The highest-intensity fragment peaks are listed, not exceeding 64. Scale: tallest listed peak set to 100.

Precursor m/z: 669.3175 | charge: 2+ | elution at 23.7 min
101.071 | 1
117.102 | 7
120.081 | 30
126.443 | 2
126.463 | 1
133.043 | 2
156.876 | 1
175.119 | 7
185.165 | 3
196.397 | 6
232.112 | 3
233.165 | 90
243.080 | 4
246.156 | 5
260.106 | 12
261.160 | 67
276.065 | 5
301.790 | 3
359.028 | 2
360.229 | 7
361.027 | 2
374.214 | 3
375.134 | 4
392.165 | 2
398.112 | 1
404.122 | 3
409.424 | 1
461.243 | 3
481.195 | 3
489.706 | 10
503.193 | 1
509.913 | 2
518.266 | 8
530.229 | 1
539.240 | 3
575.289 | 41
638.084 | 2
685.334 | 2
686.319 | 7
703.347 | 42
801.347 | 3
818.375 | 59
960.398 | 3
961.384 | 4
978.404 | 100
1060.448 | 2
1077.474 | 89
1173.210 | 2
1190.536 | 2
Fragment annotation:
y1 +R	175.119
y2 +A	246.156
y3 +Q	374.214
y4 +S	461.243
y5 +G	518.266
y6 +G	575.289
y7 +Q	703.347
y8 +D	818.375
y9 +C[Carbamidomethyl]	978.404
y9^2	489.706
y10 +V	1077.474
y10^2	539.240
b2 +FI	261.160
b3 +V	360.229
y7-H2O	685.334
y7-NH3	686.319
y8-NH3	801.347
y9-H2O	960.398
y9-NH3	961.384
y9-NH3^2	481.195
y10-NH3	1060.448
y10-H2O^2	530.229
a2	233.165
VC[Carbamidomethyl]-CO internal	232.112
VC[Carbamidomethyl] internal	260.106
C[Carbamidomethyl]D internal	276.065
VC[Carbamidomethyl]D internal	375.134
C[Carbamidomethyl]DQ internal	404.122
VC[Carbamidomethyl]DQ internal	503.193
immonium Q	101.071
immonium F	120.081
immonium C(cam)	133.043
First choice: FIVC[Carbamidomethyl]DQGGSQAR [almost certain, 99%]
PTMs: carbamidomethylation on C4 | Calculated mass: 1336.6194 Da | Precursor mass error: +0.8 ppm | Bonds covered: 10 of 11 | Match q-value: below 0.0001 | Species: Sordaria macrospora | Order not shown by the fragments: F1-I2

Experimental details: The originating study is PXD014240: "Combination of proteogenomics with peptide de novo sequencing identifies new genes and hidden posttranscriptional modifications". The sample derives from Sordaria macrospora. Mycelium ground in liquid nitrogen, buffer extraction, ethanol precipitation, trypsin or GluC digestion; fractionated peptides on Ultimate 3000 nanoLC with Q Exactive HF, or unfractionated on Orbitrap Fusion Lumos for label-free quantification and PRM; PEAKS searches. Conditions of this sample: strain: R19027 (wild type); genotype: wild type; genome: PRJNA391581; material: mycelium; time: 7 days; medium: BMM liquid medium; method: trypsin digestion, pH 8. Enzyme: trypsin.